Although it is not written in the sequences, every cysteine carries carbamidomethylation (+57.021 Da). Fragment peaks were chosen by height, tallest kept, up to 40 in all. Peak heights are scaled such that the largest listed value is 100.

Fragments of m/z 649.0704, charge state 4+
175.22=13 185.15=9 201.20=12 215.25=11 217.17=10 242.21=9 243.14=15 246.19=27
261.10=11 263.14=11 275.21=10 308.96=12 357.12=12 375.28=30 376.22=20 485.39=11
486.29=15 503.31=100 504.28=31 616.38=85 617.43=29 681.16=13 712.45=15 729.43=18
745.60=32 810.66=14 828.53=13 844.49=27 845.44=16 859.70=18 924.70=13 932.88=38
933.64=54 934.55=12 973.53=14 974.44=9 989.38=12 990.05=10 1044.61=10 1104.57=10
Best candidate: KKLETDISQ(deam)MQGEMEDILQEAR [65%] / KKLETDISQMQ(deam)GEMEDILQEAR [25%]
These differ only in where the modification sits.
Source protein: Myosin-2 (MYH2, Q9UKX2)
Fragment ions (first sequence): 175.22 = y1, 246.19 = y2, 308.96 = y5++, 375.28 = y3, 486.29 = y4-NH3, 503.31 = y4, 504.28 = y4 13C, 616.38 = y5, 617.43 = y5 13C, 681.16 = b12++, 712.45 = y6-NH3, 729.43 = y6, 745.60 = b13++, 828.53 = b7, 844.49 = y7, 845.44 = y7 13C, 932.88 = b16++, 973.53 = y8, 974.44 = y8 13C, 1044.61 = b9, 1104.57 = y9

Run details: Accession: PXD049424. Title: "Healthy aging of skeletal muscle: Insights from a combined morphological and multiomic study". The origin of the sample is Homo sapiens. Recorded for this sample: material: skeletal muscle biopsy; clinical group: healthy (no neuromuscular disorder); extract: whole tissue protein lysate, tryptic digest. Protein cleavage by trypsin. Spectra were acquired by HCD fragmentation; the instrument was Orbitrap Fusion Lumos. The fragment scans are low resolution (about ±0.5 m/z).